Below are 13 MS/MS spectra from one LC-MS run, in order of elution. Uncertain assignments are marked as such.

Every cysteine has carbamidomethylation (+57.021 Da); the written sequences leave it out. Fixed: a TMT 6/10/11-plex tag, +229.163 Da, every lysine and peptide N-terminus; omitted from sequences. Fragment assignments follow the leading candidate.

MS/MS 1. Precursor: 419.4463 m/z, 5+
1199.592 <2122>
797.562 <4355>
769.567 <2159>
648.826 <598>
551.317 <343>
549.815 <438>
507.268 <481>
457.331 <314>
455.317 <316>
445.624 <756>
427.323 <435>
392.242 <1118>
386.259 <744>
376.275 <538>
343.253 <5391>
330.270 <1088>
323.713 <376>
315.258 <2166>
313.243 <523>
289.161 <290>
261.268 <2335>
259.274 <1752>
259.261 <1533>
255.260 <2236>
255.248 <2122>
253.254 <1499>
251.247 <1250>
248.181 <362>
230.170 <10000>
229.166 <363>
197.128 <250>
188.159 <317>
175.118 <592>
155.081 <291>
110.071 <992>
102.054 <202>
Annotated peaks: -
Candidate peptides: unknown

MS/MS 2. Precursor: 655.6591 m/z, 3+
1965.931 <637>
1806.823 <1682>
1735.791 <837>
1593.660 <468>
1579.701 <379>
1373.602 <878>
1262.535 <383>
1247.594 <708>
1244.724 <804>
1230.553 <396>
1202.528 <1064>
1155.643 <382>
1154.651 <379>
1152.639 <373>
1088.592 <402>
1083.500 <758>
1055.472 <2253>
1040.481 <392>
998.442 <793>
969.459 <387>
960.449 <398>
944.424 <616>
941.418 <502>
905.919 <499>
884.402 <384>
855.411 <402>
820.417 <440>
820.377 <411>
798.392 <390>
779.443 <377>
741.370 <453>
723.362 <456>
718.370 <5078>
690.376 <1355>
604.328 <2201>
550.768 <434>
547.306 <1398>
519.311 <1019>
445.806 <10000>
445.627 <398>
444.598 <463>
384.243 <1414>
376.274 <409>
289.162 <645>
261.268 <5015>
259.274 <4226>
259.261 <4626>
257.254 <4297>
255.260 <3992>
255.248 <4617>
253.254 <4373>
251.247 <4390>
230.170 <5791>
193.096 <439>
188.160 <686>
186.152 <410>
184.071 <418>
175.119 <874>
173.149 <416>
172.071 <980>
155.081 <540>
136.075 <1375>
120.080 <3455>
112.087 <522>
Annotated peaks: -
Candidate peptides: none found

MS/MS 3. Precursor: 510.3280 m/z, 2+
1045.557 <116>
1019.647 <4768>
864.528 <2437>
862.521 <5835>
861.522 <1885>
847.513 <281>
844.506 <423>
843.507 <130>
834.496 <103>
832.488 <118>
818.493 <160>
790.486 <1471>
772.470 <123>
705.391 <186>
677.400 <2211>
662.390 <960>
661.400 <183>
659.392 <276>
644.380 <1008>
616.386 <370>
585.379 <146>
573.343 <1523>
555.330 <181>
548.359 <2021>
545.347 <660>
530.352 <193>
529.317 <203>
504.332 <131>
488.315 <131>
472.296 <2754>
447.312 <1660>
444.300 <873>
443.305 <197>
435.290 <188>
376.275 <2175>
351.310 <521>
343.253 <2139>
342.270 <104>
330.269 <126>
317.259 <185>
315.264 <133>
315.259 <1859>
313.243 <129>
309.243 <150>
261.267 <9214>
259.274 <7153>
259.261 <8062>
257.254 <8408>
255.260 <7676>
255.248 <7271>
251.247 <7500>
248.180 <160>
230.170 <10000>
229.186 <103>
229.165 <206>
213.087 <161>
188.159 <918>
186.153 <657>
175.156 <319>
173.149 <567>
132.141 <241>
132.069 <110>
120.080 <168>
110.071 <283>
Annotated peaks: -
Candidate peptides: no reliable match

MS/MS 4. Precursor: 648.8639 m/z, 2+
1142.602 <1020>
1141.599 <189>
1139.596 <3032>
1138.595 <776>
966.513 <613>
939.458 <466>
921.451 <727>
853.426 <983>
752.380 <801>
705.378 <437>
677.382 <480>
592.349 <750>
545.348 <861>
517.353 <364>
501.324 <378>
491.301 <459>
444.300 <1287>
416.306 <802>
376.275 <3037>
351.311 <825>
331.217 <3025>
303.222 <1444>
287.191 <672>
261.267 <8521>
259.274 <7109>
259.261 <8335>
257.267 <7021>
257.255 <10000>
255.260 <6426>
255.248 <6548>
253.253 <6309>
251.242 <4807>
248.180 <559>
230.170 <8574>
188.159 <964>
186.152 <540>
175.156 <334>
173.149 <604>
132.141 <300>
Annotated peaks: 376.275 is y1+ +K; 491.301 is y2+ +D; 592.349 is y3+ +T; 752.380 is y4+ +C; 853.426 is y5+ +T; 966.513 is y6+ +L; 331.217 is b1+ +T; 444.300 is b2+ +L; 545.348 is b3+ +T; 705.378 is b4+ +C; 921.451 is b6+ +TD; 303.222 is a1+; 416.306 is a2+; 517.353 is a3+; 677.382 is a4+; 230.170 is cleaved tag
Candidate peptides:
#1 TLTCTDK (90%)
Monoisotopic mass: 1295.7161 Da
Species: Mytilus galloprovincialis

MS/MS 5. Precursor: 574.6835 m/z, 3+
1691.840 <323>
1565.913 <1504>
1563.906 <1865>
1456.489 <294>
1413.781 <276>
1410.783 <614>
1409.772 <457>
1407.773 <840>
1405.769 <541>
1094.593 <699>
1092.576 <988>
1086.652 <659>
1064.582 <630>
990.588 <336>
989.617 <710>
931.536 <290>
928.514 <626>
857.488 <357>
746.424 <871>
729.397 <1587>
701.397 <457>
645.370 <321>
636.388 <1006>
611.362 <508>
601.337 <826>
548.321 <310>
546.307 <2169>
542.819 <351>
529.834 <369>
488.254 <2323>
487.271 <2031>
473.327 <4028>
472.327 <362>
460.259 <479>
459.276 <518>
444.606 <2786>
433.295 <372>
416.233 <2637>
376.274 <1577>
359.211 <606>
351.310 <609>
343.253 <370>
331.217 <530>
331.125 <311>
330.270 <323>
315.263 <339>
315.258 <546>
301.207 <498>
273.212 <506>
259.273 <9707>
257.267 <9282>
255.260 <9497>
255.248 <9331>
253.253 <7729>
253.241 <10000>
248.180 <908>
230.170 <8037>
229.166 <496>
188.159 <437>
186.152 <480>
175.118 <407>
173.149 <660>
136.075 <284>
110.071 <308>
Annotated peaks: 376.274 is y1+ +K; 473.327 is y2+ +P; 636.388 is y3+ +Y; 359.211 is b1+ +E; 488.254 is b2+ +E; 601.337 is b3+ +I; 729.397 is b4+ +Q; 1086.652 is b5+ +K; 331.217 is a1+; 460.259 is a2+; 701.397 is a4+; 136.075 is immonium Y; 230.170 is cleaved tag
Candidate peptides:
#1 EEIQKYPK (90%)
Monoisotopic mass: 1721.0332 Da
Species: Mytilus galloprovincialis

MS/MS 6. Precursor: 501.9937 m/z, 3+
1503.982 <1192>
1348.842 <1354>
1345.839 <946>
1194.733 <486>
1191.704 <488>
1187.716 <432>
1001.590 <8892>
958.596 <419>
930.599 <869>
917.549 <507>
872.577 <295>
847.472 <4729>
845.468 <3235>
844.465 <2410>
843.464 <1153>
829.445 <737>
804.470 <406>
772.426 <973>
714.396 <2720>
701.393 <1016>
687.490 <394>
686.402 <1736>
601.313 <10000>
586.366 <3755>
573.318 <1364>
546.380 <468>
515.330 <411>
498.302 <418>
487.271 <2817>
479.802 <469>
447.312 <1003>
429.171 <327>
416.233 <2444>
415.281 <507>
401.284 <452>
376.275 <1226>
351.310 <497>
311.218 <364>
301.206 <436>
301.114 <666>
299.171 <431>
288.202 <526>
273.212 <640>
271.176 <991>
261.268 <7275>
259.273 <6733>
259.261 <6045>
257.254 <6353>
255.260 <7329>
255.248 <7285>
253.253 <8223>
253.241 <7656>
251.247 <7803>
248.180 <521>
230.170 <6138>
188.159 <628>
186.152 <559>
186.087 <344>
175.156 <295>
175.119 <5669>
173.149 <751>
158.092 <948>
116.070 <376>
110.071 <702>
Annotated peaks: 376.275 is y1+ +K; 447.312 is y2+ +A; 546.380 is y3+ +V; 804.470 is y5+ +EE; 917.549 is y6+ +L; 415.281 is b3++ +KLE; 958.596 is b4+ +E; 479.802 is b4++; 930.599 is a4+; 230.170 is cleaved tag
Candidate peptides:
#1 KLEEVAK (65%)
#2 LKEELGK (20%)
Different peptides fit this precursor.

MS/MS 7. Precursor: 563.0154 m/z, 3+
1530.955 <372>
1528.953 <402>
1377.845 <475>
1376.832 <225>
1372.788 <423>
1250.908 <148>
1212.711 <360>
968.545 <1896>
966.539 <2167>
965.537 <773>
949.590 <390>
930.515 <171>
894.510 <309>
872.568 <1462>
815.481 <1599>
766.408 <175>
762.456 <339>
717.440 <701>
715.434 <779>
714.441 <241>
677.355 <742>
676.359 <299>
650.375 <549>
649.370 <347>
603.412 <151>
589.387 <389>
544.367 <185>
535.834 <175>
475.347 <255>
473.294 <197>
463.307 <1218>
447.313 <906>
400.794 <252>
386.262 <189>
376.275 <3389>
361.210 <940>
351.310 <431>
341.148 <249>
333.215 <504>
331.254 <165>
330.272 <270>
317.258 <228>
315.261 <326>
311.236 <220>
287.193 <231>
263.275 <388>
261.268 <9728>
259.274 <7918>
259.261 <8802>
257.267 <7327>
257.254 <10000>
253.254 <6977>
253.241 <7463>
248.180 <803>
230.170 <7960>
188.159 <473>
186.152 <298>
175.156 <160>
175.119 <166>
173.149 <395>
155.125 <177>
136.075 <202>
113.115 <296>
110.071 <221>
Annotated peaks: 376.275 is y1+ +K; 475.347 is y2+ +V; 589.387 is y3+ +N; 815.481 is y5+ +PE; 930.515 is y6+ +D; 287.193 is b1+ +G; 872.568 is b4+ +LKD; 1212.711 is b7+ +PEN; 230.170 is cleaved tag
Candidate peptides:
#1 GLKDPENVK (85%)
Monoisotopic mass: 1686.0285 Da
Species: Mytilus galloprovincialis

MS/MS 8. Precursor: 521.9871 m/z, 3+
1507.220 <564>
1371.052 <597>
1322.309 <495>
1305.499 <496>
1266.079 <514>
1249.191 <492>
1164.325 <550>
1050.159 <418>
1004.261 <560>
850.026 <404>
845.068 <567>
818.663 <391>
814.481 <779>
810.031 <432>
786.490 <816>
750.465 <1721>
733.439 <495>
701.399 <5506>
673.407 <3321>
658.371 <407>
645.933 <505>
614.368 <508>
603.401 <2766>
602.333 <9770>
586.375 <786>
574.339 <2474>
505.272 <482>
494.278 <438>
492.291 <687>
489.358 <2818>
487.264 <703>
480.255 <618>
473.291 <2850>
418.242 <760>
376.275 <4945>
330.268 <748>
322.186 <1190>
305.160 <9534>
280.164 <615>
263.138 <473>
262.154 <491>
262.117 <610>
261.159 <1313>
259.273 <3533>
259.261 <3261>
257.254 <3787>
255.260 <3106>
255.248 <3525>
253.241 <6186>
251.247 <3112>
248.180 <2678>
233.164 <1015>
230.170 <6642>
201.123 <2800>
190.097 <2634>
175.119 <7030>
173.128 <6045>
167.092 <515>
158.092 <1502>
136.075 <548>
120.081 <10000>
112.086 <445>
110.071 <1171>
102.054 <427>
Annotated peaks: 376.275 is y1+ +K; 489.358 is y2+ +L; 603.401 is y3+ +N; 750.465 is y4+ +F; 602.333 is b4+; 701.399 is b5+ +V; 814.481 is b6+ +I; 586.375 is y3-NH3+; 733.439 is y4-NH3+; 574.339 is a4+; 673.407 is a5+; 786.490 is a6+; 102.054 is immonium E; 120.081 is immonium F; 230.170 is cleaved tag
Candidate peptides:
#1 ESGVVIFNLK (95%)
Monoisotopic mass: 1562.9438 Da
Species: Mytilus galloprovincialis

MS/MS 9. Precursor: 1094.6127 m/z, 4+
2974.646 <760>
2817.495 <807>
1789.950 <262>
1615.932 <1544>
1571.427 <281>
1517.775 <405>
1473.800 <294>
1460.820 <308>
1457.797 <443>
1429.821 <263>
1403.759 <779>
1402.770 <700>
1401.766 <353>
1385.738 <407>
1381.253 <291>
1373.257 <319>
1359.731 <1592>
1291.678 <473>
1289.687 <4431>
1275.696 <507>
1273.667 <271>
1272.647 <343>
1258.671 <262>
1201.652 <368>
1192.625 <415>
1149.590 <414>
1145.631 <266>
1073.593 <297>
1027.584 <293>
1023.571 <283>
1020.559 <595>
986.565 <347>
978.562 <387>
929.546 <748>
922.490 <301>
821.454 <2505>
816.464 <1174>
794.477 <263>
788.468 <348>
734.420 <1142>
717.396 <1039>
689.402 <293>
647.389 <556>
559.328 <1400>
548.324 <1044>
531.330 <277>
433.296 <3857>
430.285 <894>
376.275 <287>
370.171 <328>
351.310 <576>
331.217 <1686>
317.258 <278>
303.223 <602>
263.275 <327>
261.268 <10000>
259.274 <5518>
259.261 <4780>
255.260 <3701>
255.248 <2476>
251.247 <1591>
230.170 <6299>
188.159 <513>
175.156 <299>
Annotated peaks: 376.275 is y1+ +K; 433.296 is y2+ +G; 788.468 is y5+ +NQI; 1289.687 is y9+; 1402.770 is y10+ +L; 986.565 is y15++; 1073.593 is b15++; 1145.631 is b17++ +GS; 1272.647 is y9-NH3+; 1385.738 is y10-NH3+; 230.170 is cleaved tag
Candidate peptides:
#1 YILANNYHVVKADVSGSNITLELLDISWNQIGK (45%)

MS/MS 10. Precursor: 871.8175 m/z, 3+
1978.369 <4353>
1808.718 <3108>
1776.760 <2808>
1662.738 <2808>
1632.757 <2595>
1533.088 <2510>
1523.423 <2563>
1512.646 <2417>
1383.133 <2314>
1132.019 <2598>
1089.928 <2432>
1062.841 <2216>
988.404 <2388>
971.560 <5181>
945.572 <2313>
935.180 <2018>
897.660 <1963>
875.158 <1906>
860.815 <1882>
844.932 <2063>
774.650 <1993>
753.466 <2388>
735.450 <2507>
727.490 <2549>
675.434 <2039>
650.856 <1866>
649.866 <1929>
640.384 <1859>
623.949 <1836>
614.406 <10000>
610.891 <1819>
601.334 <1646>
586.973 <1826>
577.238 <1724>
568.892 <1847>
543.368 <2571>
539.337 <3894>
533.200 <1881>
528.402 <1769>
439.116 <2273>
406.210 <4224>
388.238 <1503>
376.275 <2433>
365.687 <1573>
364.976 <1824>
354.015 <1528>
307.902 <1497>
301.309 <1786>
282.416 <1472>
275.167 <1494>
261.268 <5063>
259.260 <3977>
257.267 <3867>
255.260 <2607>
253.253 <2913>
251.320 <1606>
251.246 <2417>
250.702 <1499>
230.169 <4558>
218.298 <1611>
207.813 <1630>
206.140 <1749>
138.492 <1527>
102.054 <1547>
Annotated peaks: 376.275 is y1+ +K; 539.337 is y2+ +Y; 640.384 is y3+ +T; 753.466 is y4+ +L; 543.368 is b3+ +LTV; 614.406 is b4+ +A; 727.490 is b5+ +I; 971.560 is b7+ +ED; 102.054 is immonium E; 230.169 is cleaved tag
Candidate peptides:
#1 LTVAIEDLEYEQNLLTYK (90%)
Monoisotopic mass: 2612.4355 Da
Species: Mytilus galloprovincialis

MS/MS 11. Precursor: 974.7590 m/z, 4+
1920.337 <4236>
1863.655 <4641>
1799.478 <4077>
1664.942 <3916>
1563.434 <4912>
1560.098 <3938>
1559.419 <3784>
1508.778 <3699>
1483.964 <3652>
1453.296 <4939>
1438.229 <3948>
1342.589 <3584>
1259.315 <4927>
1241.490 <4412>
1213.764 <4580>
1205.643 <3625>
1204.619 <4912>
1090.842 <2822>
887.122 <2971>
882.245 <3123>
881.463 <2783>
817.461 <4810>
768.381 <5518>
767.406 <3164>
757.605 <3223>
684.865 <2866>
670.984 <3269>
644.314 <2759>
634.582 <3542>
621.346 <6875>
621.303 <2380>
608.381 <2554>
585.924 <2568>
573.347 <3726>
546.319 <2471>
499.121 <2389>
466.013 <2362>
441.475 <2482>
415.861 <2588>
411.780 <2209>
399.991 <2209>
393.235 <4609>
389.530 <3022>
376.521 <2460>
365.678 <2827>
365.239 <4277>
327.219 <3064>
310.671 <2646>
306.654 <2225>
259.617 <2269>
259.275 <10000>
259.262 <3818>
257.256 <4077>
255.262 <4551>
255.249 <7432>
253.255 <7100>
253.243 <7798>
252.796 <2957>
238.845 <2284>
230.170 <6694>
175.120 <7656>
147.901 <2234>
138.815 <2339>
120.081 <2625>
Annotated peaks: 175.120 is y1+ +R; 573.347 is y4+ +EIR; 393.235 is b1+ +Y; 621.346 is b3+ +LD; 768.381 is b4+ +M(ox); 881.463 is b5+ +I; 1204.619 is y10-NH3+; 817.461 is b5-CH4SO+; 365.239 is a1+; 120.081 is immonium F; 230.170 is cleaved tag
Candidate peptides:
#1 YLDM(ox)IVGYSKDEVEAEATSVTFTLADEIRR (60%)

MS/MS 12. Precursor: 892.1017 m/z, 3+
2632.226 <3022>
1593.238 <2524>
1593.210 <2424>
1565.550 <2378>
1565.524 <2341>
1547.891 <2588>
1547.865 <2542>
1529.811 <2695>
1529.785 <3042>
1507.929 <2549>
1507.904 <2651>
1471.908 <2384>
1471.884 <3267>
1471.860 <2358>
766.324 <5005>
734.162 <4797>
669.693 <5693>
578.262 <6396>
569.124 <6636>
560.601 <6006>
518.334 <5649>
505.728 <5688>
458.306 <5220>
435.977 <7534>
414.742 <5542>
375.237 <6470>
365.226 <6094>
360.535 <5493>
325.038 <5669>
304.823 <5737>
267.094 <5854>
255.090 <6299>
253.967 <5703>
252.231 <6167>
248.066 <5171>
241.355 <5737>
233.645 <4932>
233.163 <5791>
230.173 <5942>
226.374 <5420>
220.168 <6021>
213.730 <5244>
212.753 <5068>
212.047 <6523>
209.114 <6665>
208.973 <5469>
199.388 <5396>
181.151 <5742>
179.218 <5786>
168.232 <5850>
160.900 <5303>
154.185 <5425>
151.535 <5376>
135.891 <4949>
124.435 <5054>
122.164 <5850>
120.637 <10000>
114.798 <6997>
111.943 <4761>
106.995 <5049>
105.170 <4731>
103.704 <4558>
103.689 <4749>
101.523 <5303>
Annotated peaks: -
Candidate peptides: unidentified

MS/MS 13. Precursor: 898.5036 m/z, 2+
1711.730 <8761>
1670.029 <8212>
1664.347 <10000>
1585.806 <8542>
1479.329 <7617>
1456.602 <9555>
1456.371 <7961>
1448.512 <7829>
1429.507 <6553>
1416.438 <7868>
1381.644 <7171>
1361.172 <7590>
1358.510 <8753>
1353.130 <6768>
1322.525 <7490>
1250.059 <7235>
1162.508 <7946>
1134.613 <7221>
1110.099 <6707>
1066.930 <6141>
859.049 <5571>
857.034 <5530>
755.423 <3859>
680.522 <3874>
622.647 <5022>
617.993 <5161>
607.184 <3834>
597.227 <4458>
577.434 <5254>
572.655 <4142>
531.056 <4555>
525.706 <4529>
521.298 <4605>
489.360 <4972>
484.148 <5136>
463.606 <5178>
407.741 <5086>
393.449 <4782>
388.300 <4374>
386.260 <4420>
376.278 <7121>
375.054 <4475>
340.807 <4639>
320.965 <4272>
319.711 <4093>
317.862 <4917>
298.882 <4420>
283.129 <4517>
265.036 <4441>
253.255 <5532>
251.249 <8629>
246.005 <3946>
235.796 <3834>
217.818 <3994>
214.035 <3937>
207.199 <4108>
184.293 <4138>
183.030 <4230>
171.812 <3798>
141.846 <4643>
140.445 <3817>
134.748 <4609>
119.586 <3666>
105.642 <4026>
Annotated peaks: -
Candidate peptides: no peptide assigned

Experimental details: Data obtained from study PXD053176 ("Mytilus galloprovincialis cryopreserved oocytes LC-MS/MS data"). This sample is of Mytilus galloprovincialis origin. The enzyme used for digestion was trypsin. Data were collected on LTQ Orbitrap Elite.